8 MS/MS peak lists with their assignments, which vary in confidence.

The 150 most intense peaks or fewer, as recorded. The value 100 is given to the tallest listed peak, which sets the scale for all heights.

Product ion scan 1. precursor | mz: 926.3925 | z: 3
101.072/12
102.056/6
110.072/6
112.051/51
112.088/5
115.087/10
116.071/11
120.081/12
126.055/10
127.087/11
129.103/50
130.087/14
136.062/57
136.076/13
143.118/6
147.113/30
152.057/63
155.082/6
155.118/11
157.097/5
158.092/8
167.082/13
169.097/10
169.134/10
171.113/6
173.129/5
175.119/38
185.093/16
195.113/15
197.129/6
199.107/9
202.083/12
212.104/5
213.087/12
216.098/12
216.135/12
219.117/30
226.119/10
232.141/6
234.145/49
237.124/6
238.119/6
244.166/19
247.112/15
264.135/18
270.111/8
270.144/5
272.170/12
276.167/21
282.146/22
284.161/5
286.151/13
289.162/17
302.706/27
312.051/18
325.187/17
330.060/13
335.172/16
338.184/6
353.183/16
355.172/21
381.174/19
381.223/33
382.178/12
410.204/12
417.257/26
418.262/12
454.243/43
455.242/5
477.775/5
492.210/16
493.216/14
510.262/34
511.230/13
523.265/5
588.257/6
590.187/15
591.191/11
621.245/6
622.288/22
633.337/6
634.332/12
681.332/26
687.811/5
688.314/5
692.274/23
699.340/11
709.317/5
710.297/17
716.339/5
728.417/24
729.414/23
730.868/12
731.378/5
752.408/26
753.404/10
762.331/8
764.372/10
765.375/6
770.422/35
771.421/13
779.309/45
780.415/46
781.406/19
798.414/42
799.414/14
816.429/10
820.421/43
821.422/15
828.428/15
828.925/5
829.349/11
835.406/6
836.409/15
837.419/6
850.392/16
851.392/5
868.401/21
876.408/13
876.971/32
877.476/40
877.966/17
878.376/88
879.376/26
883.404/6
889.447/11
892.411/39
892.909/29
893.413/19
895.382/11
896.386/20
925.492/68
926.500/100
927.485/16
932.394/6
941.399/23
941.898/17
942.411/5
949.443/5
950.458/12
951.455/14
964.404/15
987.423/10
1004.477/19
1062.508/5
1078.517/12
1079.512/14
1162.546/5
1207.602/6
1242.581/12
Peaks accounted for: 878.38 b8-H2O, 129.10 y1-H2O, 234.15 y2, 779.31 b7-H2O, 820.42 y7, 454.24 b4-H3PO4, 798.41 b8-H3PO4, 892.41 y18-H3PO4^2, 510.26 y4, 147.11 y1, 892.91 y18-H3PO4^2 M+1, 879.38 b8-H2O M+1, 692.27 b6-H2O, 941.40 y18^2, 282.15 internal PPS, 355.17 b3-H3PO4, 896.39 b8, 893.41 y18-H3PO4^2 M+2, 1004.48 y9-H3PO4, 264.14 internal PPS-H2O, 941.90 y18^2 M+1, 353.18 y6-H2O^2, 821.42 y7 M+1, 799.41 b8-H3PO4 M+1, 130.09 y1-NH3, 286.15 b2, 410.20 internal PPSAG, 216.10 internal SAG, 120.08 imm F, 216.14 y2-H2O, 699.34 b7-H3PO4, 889.45 y8-H3PO4, 226.12 internal AGP, 987.42 y8, 270.11 internal GPD, 932.39 y18-H2O^2, 102.06 imm E, 1207.60 b13-H3PO4, 621.25 b5-H2O, 112.09 imm R-NH3, 1162.55 y11-H3PO4, 284.16 internal SVP, 455.24 b4-H3PO4 M+1, 687.81 y13-H3PO4^2, 688.31 y13-H3PO4^2 M+1
Assignment: RES[Phospho]VSASVPPSAGPDSADS[Phospho]PNVEFSK
Assignment confidence: 0.85
Elemental formula: C110H175N31O49P2
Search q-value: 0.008

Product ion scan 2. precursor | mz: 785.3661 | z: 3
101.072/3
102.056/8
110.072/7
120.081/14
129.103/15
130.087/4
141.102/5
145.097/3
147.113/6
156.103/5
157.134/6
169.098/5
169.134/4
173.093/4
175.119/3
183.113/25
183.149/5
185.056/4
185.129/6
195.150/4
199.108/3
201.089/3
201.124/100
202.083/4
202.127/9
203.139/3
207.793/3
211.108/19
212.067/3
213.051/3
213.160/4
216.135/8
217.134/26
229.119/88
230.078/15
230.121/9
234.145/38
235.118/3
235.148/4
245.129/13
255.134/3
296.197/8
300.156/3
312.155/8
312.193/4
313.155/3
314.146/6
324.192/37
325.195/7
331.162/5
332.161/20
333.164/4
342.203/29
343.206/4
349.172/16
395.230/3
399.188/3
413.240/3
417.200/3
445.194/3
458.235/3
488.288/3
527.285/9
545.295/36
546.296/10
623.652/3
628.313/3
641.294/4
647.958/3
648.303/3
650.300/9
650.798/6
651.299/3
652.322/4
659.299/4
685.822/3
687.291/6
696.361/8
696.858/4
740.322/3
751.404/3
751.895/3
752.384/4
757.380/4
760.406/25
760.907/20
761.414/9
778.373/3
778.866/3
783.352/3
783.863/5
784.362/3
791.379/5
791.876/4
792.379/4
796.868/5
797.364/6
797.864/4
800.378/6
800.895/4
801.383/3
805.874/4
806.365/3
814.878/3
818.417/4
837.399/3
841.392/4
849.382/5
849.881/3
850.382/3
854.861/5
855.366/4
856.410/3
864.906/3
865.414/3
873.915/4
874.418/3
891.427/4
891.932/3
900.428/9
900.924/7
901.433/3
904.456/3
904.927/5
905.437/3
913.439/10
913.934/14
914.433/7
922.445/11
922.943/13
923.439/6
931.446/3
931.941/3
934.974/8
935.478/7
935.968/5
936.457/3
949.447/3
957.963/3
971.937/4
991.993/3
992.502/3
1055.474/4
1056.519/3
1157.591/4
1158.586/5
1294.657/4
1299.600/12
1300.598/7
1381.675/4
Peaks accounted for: 201.12 a2, 229.12 b2, 234.15 y2, 324.19 b3-H2O, 545.30 y5, 342.20 b3, 217.13 internal PF-CO, 332.16 internal PFS, 211.11 b2-H2O, 349.17 y3, 129.10 y1-H2O, 120.08 imm F, 245.13 internal PF, 922.94 y17-H3PO4^2 M+1, 922.45 y17-H3PO4^2, 546.30 y5 M+1, 230.12 b2 M+1, 527.29 y5-H2O, 202.13 a2 M+1, 312.16 internal PVD, 216.14 y2-H2O, 102.06 a1, 325.20 b3-H2O M+1, 110.07 imm H, 185.13 internal LA, 923.44 y17-H3PO4^2 M+2, 157.13 internal LA-CO, 800.38 y15-H3PO4^2, 147.11 y1, 687.29 internal PFSMSH, 331.16 y3-H2O, 141.10 internal AP-CO, 1158.59 y11-H3PO4 M+1, 169.10 internal AP, 130.09 y1-NH3, 235.15 y2 M+1, 1294.66 y12-H3PO4, 1157.59 y11-H3PO4, 333.16 internal PFS M+1, 873.92 y16-H3PO4^2, 213.16 internal VL, 343.21 b3 M+1, 1381.68 y13-H3PO4, 874.42 y16-H3PO4^2 M+1, 399.19 internal PVDS, 856.41 b16-H3PO4^2, 413.24 b4, 395.23 b4-H2O, 957.96 y18-H3PO4^2, 313.16 internal PVD M+1
Assignment: EVLAPFSMSHTNGRTT[Phospho]PVDSK
Assignment confidence: 0.65
Close rivals: EVLAPFSMSHTNGRT[Phospho]TPVDSK (prob. 0.15); EVLAPFSMSHT[Phospho]NGRTTPVDSK (prob. 0.15)
Positional isomers that this scan does not fully resolve.

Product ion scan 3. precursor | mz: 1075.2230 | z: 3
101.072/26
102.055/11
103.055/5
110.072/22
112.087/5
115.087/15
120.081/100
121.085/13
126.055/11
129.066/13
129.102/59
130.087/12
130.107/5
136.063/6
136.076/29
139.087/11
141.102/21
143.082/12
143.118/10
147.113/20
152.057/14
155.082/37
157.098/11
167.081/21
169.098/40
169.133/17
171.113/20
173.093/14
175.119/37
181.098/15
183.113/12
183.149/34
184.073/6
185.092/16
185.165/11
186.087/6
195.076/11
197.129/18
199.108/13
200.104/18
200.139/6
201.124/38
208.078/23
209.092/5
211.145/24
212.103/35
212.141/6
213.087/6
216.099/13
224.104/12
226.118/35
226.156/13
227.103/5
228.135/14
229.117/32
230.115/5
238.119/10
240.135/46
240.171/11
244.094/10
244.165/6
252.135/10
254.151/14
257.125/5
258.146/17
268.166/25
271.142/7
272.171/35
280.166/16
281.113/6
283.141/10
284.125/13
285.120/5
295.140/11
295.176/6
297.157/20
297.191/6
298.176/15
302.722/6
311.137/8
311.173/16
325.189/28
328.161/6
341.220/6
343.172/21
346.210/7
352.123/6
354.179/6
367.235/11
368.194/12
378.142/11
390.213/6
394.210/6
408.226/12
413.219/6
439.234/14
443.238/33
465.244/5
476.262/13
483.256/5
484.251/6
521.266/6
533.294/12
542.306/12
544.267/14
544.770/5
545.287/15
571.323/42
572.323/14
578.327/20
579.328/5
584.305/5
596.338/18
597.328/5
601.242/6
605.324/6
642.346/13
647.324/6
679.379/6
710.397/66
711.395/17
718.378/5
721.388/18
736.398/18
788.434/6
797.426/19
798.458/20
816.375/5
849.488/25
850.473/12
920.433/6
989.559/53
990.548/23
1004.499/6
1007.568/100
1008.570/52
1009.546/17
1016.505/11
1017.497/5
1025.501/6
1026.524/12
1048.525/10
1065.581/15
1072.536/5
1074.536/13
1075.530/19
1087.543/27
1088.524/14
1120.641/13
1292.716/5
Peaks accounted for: 1007.57 y10, 710.40 y7, 989.56 y10-H2O, 1008.57 y10 M+1, 175.12 y1, 272.17 y2, 443.24 y4, 325.19 internal PNI, 268.17 internal PGI, 849.49 b9-H2O, 990.55 y10-NH3, 171.11 b2, 578.33 b6-H2O, 797.43 y8, 596.34 b6, 736.40 b8-H2O, 711.40 y7 M+1, 280.17 internal PLS-H2O, 298.18 internal PLS, 254.15 b3-H2O, 228.14 internal AVG, 1120.64 y11, 850.47 b9-NH3, 368.19 internal VGNP, 542.31 y5, 378.14 internal PLS[Phospho], 367.24 internal PGIV, 143.12 a2, 271.14 internal VGN, 390.21 y8-H2O^2, 244.17 a3, 465.24 b5-H2O, 483.26 b5, 579.33 b6-H2O M+1, 112.09 imm R-NH3, 1292.72 y13
Assignment: VATPNISALPLS[Phospho]PGS[Phospho]PGIVTAIPLSPAVGNPR
Assignment confidence: 0.30
Close rivals: VATPNIS[Phospho]ALPLSPGS[Phospho]PGIVTAIPLSPAVGNPR (prob. 0.15); VAT[Phospho]PNISALPLSPGS[Phospho]PGIVTAIPLSPAVGNPR (prob. 0.15); VATPNIS[Phospho]ALPLS[Phospho]PGSPGIVTAIPLSPAVGNPR (prob. 0.10)
Positional isomers that this scan does not fully resolve.

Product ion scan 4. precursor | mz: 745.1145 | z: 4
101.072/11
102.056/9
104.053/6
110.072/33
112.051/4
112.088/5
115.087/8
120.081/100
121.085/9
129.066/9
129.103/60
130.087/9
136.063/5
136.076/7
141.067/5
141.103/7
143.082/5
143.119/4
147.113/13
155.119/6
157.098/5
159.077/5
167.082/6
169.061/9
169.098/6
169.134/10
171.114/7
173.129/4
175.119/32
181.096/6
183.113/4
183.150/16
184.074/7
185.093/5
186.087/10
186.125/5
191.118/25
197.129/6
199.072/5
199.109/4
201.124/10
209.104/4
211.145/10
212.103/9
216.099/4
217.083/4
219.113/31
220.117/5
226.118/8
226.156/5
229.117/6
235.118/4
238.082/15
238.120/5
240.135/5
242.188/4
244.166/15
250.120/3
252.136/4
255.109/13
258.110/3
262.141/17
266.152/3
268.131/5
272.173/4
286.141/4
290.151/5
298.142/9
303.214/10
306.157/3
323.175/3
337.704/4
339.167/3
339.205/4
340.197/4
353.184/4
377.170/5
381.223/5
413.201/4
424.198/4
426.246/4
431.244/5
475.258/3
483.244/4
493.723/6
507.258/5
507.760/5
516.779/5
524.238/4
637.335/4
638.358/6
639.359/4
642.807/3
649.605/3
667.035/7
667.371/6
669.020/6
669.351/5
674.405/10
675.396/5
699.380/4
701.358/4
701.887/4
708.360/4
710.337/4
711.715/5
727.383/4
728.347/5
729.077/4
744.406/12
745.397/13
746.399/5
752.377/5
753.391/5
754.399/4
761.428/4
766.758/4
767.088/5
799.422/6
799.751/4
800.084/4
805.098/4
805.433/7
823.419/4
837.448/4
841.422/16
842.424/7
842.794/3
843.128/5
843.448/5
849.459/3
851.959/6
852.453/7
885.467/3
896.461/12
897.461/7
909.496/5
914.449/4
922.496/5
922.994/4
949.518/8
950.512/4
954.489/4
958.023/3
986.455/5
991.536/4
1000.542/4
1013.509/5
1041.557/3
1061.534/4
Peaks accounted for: 120.08 imm F, 110.07 imm H, 175.12 y1, 841.42 b8, 101.07 imm Q, 303.21 y2, 102.06 imm E, 121.09 imm F M+1, 949.52 y8, 171.11 b2, 842.42 b8 M+1, 638.36 y5, 112.09 imm R-NH3, 753.39 y6, 268.13 internal PST-H2O, 240.14 internal AAP, 516.78 y9-H3PO4^2, 728.35 b7, 524.24 b5, 143.12 a2, 639.36 y5 M+1, 339.21 internal PIQ, 710.34 b7-H2O, 754.40 y6 M+1, 286.14 internal PST, 823.42 b8-H2O, 475.26 y8^2, 642.81 y11^2
Assignment: LGHSEFGLPIQSAAPSTPGT[Phospho]PVDSTFKR
Assignment confidence: 0.55
Close rivals: LGHSEFGLPIQSAAPST[Phospho]PGTPVDSTFKR (prob. 0.20); LGHSEFGLPIQSAAPS[Phospho]TPGTPVDSTFKR (prob. 0.10)
Positional isomers that this scan does not fully resolve.

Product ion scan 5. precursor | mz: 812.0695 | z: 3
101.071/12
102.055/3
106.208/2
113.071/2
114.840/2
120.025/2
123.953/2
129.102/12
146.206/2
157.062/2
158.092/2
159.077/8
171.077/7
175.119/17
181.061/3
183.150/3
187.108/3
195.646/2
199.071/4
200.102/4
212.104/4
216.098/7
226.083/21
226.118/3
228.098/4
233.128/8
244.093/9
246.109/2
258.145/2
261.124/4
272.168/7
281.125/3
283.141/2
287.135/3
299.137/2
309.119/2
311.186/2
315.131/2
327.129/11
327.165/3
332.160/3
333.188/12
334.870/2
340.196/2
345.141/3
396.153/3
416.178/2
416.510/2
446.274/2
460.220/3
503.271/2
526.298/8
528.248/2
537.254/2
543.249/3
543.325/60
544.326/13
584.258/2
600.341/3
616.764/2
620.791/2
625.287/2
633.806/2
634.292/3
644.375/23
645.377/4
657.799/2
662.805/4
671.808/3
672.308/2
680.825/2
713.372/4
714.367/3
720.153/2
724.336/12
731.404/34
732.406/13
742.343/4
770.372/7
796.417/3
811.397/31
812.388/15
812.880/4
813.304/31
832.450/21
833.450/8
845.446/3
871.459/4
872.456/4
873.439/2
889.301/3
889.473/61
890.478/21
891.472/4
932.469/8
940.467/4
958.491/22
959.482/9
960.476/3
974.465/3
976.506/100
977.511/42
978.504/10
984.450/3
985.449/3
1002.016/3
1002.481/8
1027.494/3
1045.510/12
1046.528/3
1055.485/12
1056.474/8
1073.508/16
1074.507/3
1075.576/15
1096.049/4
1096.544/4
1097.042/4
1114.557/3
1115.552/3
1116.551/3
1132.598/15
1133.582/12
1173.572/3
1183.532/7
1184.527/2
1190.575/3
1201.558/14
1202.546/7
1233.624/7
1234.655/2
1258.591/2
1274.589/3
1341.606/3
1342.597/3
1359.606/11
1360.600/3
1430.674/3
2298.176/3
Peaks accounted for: 976.51 y10, 889.47 y9, 543.33 y5, 977.51 y10 M+1, 731.40 y7, 644.38 y6, 958.49 y10-H2O, 890.48 y9 M+1, 226.08 b2-H2O, 832.45 y8, 175.12 y1, 1073.51 b10, 1075.58 y11, 1132.60 y12, 1201.56 b11, 544.33 y5 M+1, 732.41 y7 M+1, 1045.51 a10, 101.07 imm Q, 333.19 y3, 1055.49 b10-H2O, 724.34 b7-H2O, 327.13 b3-H2O, 244.09 b2, 959.48 y10-NH3, 233.13 internal PY-CO, 1056.47 b10-NH3, 833.45 y8 M+1, 159.08 internal TG, 526.30 y5-NH3, 216.10 a2, 272.17 y5^2, 200.10 internal AQ, 871.46 y9-H2O, 228.10 internal TSG-H2O, 713.37 internal PRPYAQ, 872.46 y9-H2O M+1, 1097.04 y22^2 M+2, 1096.54 y22^2 M+1, 645.38 y6 M+1, 1096.05 y22^2, 261.12 internal PY, 742.34 b7, 345.14 b3, 671.81 b13-NH3^2, 984.45 b9-H2O, 1074.51 b10 M+1, 985.45 b9-H2O M+1, 1002.02 y20^2, 187.11 internal VS, 1341.61 b13-H2O, 1173.57 a11, 102.06 a1, 460.22 internal PYAQ, 287.14 internal QTG, 332.16 internal PYA, 258.15 internal TGV, 528.25 b10-H2O^2, 537.25 b10^2, 158.09 y1-NH3, 246.11 internal TSG, 672.31 b13-NH3^2 M+1, 446.27 y4
Assignment: ENTSGPRPYAQTGVSGTSTPIGTR
Assignment confidence: 0.99
Elemental formula: C101H164N32O38
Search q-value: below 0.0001

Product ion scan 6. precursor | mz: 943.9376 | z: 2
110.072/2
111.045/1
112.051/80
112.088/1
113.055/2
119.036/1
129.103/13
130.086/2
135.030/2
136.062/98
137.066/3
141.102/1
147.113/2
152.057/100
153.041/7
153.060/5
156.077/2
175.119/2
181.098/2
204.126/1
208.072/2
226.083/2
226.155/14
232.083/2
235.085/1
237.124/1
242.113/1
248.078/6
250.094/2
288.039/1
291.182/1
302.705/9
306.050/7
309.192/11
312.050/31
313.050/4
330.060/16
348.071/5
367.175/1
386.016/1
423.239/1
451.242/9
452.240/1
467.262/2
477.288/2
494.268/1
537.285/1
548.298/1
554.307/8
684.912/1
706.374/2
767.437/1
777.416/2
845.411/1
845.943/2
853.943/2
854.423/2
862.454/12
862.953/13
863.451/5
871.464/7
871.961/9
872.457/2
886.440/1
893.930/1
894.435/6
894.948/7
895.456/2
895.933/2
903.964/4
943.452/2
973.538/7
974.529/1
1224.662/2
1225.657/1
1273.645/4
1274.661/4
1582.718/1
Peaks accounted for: 129.10 y1-H2O, 973.54 y10, 894.95 prec-H3PO4^2, 467.26 b5-H3PO4, 706.37 y7, 777.42 y8, 147.11 y1, 130.09 y1-NH3, 895.46 prec-H3PO4^2 M+1, 1224.66 y13-H3PO4, 1225.66 y13-H3PO4 M+1, 548.30 y5, 242.11 b3-H3PO4
Assignment: T[Phospho]GTPKPAT[Phospho]PVAGTSTNVK
Assignment confidence: 0.55
Close rivals: TGT[Phospho]PKPAT[Phospho]PVAGTSTNVK (prob. 0.35)
Positional isomers that this scan does not fully resolve.

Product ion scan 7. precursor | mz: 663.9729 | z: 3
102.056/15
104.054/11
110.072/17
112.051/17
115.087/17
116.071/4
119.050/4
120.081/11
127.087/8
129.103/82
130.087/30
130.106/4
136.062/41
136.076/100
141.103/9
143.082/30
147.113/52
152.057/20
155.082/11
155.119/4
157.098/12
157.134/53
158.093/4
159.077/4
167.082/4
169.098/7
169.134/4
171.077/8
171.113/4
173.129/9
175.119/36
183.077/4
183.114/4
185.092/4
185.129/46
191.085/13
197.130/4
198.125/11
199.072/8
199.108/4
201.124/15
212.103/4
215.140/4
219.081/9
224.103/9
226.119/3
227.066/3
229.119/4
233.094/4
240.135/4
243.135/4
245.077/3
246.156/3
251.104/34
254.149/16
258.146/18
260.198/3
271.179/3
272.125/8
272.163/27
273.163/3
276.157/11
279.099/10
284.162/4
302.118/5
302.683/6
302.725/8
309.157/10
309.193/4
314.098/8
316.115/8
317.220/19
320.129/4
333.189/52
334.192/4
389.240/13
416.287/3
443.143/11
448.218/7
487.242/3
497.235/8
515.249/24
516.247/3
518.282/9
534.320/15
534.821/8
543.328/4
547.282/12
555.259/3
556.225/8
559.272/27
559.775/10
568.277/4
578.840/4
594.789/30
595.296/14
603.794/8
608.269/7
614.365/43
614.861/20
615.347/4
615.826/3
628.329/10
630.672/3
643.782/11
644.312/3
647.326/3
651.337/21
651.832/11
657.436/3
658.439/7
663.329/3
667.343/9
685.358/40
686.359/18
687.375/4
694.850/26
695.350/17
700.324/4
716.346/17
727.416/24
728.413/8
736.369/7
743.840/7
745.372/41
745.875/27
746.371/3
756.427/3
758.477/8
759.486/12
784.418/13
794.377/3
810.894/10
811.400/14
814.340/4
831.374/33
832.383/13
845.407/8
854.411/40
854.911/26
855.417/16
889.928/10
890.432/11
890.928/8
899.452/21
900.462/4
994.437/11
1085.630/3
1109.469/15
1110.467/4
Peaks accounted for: 157.13 a2, 333.19 y3, 185.13 b2, 745.37 y16-H3PO4^2, 854.41 y18-H3PO4^2, 175.12 y1, 594.79 y13-H3PO4^2, 272.16 b3, 745.88 y16-H3PO4^2 M+1, 559.27 y12-H3PO4^2, 854.91 y18-H3PO4^2 M+1, 694.85 y15-H3PO4^2, 651.34 y14-H3PO4^2, 695.35 y15-H3PO4^2 M+1, 855.42 y18-H3PO4^2 M+2, 254.15 b3-H2O, 811.40 y17-H3PO4^2 M+1, 595.30 y13-H3PO4^2 M+1, 547.28 y5, 890.43 y19-H3PO4^2 M+1, 643.78 y13^2, 104.05 imm M, 810.89 y17-H3PO4^2, 889.93 y19-H3PO4^2, 559.78 y12-H3PO4^2 M+1, 890.93 y19-H3PO4^2 M+2, 448.22 y4, 743.84 y15^2, 608.27 y12^2, 302.12 internal SMT-H2O, 320.13 internal SMT, 158.09 y1-NH3, 334.19 y3 M+1, 700.32 y14^2, 746.37 y16-H3PO4^2 M+2, 794.38 y16^2, 246.16 y2, 487.24 y10-H3PO4^2
Assignment: LASMTSLAGSGSRGS[Phospho]VDSAR
Assignment confidence: 0.45
Close rivals: LASMTSLAGS[Phospho]GSRGSVDSAR (prob. 0.30); LASMTSLAGSGS[Phospho]RGSVDSAR (prob. 0.25)
Positional isomers that this scan does not fully resolve.

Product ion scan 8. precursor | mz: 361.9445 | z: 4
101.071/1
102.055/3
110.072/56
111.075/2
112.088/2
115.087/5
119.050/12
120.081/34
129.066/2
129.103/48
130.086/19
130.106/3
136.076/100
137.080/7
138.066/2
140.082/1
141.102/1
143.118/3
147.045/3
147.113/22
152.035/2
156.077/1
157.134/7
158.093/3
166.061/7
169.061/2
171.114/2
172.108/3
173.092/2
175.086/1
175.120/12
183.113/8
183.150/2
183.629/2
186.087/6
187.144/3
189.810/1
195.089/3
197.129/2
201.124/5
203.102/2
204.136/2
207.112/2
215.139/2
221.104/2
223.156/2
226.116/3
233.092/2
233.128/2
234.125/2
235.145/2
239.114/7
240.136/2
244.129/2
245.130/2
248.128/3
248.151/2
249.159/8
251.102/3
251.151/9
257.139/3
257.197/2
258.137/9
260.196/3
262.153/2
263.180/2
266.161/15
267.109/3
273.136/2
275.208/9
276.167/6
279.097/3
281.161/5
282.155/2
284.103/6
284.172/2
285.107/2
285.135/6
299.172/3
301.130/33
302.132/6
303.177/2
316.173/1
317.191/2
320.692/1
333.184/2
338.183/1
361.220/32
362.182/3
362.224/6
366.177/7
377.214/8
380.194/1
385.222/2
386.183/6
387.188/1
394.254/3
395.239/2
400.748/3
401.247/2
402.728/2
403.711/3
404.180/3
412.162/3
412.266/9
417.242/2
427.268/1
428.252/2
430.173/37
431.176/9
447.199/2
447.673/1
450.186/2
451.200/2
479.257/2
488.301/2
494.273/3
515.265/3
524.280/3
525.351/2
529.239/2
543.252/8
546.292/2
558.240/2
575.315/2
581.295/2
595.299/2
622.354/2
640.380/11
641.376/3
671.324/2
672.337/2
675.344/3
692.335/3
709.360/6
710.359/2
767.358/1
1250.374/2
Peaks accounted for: 136.08 imm Y, 110.07 imm H, 129.10 y1-H2O, 430.17 b3, 301.13 b2, 147.11 y1, 130.09 y1-NH3, 266.16 internal HK, 640.38 y5, 431.18 b3 M+1, 412.27 y3, 251.15 internal LH, 275.21 y2, 543.25 b4, 239.11 internal HE-CO, 137.08 imm Y M+1, 366.18 internal DLH, 302.13 b2 M+1, 102.06 imm E, 494.27 internal DLHK, 279.10 internal YD, 251.10 internal YD-CO, 362.18 internal HEI-H2O, 267.11 internal HE, 130.11 y1-H2O M+1, 412.16 b3-H2O, 394.25 y3-H2O, 515.27 a4, 273.14 a2, 263.18 y4^2, 257.20 y2-H2O, 525.35 y4, 111.08 imm H M+1, 223.16 internal LH-CO, 395.24 y3-NH3, 529.24 internal YDLH, 320.69 y5^2, 380.19 internal HEI
Assignment: YHEIVYDLHKK
Assignment confidence: 0.99
Elemental formula: C68H101N17O18
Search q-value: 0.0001

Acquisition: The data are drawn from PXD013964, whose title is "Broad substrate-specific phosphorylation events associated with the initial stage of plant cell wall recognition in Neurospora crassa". The sample derives from Neurospora crassa. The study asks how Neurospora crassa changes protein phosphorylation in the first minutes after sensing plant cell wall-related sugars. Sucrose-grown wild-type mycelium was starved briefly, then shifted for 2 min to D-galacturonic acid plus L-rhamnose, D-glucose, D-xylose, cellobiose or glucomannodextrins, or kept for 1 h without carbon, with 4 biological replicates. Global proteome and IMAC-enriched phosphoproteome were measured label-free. Proteins were subjected to digestion with trypsin. Measurements were performed with Q Exactive as the instrument.